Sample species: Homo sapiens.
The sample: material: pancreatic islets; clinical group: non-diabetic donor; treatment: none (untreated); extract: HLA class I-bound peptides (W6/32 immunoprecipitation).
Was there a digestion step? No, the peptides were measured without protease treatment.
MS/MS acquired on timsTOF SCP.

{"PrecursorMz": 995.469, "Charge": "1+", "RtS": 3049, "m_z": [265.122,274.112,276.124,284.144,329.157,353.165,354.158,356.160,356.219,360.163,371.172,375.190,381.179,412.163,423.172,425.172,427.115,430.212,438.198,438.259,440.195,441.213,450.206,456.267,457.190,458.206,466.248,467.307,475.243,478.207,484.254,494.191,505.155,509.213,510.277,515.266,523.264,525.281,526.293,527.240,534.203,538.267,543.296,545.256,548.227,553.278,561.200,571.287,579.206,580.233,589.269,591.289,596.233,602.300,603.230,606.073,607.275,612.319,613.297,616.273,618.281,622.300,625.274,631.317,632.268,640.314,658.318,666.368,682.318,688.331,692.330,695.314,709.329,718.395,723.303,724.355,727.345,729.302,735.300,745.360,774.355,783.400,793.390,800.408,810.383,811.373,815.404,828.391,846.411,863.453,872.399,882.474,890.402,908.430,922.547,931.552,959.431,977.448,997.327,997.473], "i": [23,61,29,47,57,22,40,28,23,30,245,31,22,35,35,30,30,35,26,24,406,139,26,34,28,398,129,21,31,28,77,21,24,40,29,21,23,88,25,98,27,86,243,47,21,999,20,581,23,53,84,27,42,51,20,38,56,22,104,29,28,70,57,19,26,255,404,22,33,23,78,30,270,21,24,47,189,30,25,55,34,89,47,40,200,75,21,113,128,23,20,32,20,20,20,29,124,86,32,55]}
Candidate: SPWSISSTM
Confidence: 99%
Modifications: none
Molecular formula: C43H66N10O15S
Calculated mass: 994.4430 Da
Share of listed intensity explained: 59%
Bonds covered: 8 of 8
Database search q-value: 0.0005
Protein: Plasminogen activator inhibitor 2 (SERPINB2, P05120)
Position in protein: 31-39
Protein's organism: Homo sapiens
Observed mass: 994.462 Da
Order taken from the database: none
Assignments: 425.172 (y4) | 538.267 (y5) | 625.274 (y6) | 811.373 (y7) | 908.430 (y8) | 371.172 (b3) | 458.206 (b4) | 571.287 (b5) | 658.318 (b6) | 745.360 (b7) | 846.411 (b8) | 607.275 (y6-H2O) | 793.390 (y7-H2O) | 890.402 (y8-H2O) | 440.195 (b4-H2O) | 553.278 (b5-H2O) | 640.314 (b6-H2O) | 727.345 (b7-H2O) | 828.391 (b8-H2O) | 430.212 (a4) | 543.296 (a5) | 977.448 (precursor-H2O) | 276.124 (int. SST) | 284.144 (int. PW) | 375.190 (int. SISS) | 484.254 (int. PWSI)